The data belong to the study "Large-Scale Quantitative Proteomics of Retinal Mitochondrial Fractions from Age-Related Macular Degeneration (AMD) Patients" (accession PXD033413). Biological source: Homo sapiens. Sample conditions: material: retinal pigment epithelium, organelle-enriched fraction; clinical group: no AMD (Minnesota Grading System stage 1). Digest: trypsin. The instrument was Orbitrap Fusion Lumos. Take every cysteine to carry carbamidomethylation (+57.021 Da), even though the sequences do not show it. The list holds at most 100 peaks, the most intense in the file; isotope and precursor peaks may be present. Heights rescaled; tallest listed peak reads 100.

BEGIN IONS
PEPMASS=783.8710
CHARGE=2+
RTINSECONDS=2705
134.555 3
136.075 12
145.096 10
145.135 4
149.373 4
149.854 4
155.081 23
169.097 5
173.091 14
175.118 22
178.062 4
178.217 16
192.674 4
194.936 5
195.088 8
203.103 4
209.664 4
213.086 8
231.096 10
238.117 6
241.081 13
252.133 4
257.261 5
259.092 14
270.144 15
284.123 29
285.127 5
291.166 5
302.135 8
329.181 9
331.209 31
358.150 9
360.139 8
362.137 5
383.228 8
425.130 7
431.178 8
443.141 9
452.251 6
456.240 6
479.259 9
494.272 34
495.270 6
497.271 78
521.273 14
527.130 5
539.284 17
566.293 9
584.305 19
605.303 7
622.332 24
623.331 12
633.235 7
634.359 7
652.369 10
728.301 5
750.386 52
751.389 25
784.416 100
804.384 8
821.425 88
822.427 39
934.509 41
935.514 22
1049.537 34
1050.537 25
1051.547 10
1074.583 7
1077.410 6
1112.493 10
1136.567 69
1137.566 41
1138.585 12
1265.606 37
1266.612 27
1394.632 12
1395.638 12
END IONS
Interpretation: ATEESDLAQQYGVR
ID confidence: almost certain
Not ruled out: n/a
Mods: none | Molecular formula: C65H103N19O26 | Calculated mass: 1565.7322 Da | Precursor mass error: -3.0 ppm | Intensity explained: 62% | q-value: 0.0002 | Protein: Protein disulfide-isomerase (P4HB, P07237) | Position in protein: 84-97 | Observed mass: 1565.727 Da | Order taken from the database: A1-T2, G12-V13
Peak labels: 136.075 (Imm-Y) | 145.096 (a2) | 155.081 (b2-18) | 173.091 (b2) | 175.118 (y1) | 203.103 (internal TE-28) | 213.086 (internal TE-18) | 231.096 (internal TE) | 241.081 (internal EE-18) | 259.092 (internal EE) | 284.123 (b3-18) | 285.127 (b3-18 13C) | 302.135 (b3) | 331.209 (y3) | 360.139 (internal TEE) | 431.178 (b4) | 494.272 (y4) | 495.270 (y4 13C) | 605.303 (y5-17) | 622.332 (y5) | 623.331 (y5 13C) | 633.235 (b6) | 750.386 (y6) | 751.389 (y6 13C) | 821.425 (y7) | 822.427 (y7 13C) | 934.509 (y8) | 935.514 (y8 13C) | 1049.537 (y9) | 1050.537 (y9 13C) | 1051.547 (y9 13C2) | 1136.567 (y10) | 1137.566 (y10 13C) | 1265.606 (y11) | 1266.612 (y11 13C)